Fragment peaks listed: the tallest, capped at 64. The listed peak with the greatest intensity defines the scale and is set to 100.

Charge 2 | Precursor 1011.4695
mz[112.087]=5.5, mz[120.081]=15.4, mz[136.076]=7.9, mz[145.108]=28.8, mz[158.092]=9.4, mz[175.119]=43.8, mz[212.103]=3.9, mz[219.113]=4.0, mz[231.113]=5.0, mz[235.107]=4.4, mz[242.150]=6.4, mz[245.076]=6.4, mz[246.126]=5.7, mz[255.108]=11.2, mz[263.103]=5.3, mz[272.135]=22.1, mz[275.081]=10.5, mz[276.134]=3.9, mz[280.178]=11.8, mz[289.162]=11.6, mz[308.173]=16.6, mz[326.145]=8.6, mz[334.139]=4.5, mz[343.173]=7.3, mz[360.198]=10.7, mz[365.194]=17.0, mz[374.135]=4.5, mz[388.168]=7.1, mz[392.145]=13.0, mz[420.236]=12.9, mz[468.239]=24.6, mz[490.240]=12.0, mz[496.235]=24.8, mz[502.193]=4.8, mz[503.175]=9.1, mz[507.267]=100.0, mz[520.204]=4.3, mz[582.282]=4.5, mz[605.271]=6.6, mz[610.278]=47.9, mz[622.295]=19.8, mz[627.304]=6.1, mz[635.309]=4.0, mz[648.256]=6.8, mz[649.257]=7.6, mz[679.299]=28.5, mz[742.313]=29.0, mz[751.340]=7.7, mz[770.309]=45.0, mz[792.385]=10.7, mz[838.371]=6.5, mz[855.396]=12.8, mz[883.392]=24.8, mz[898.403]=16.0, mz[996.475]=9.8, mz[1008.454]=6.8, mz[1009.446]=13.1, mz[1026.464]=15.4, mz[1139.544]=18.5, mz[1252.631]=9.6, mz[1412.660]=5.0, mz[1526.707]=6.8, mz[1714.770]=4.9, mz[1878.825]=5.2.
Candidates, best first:
- (+144.10)-YGMNC(+57.02)LIQFEDFANR, firm
Formula: C86[13C]3H132N23[15N]O26S2
Theoretical neutral mass: 2020.9257 Da
Intensity explained: 85%
Backbone bonds with an ion: 14 of 14
Species: Mus musculus
Neutral mass: 2020.924 Da
Order not fixed by the main ion series: none
Fragment annotation: 175.119: y1 | 289.162: y2 | 360.198: y3 | 507.267: y4 | 622.295: y5 | 751.340: y6 | 898.403: y7 | 1026.464: y8 | 1139.544: y9 | 1252.631: y10 | 1412.660: y11 | 1526.707: y12 | 1714.770: y14 | 308.173: b1 | 365.194: b2 | 496.235: b3 | 610.278: b4 | 770.309: b5 | 883.392: b6 | 996.475: b7 | 158.092: y1-NH3 | 272.135: y2-NH3 | 343.173: y3-NH3 | 490.240: y4-NH3 | 605.271: y5-NH3 | 1008.454: y8-H2O | 1009.446: y8-NH3 | 280.178: a1 | 468.239: a3 | 582.282: a4 | 742.313: a5 | 855.396: a6 | 219.113: internal FA | 235.107: internal DF-CO | 242.150: internal IQ | 245.076: internal ED | 263.103: internal DF | 275.081: internal NC(+57.02) | 276.134: internal QF | 334.139: internal DFA | 374.135: internal FED-H2O | 388.168: internal NC(+57.02)L | 392.145: internal FED | 520.204: internal QFED | 112.087: imm R-NH3 | 120.081: imm F | 136.076: imm Y | 145.108: whole tag

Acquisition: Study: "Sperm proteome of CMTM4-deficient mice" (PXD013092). Sample species: Mus musculus. Recorded for this sample: material: sperm; itraq mix: Cmtm4 knockout and wild type. The protease used was trypsin. Run on Q Exactive.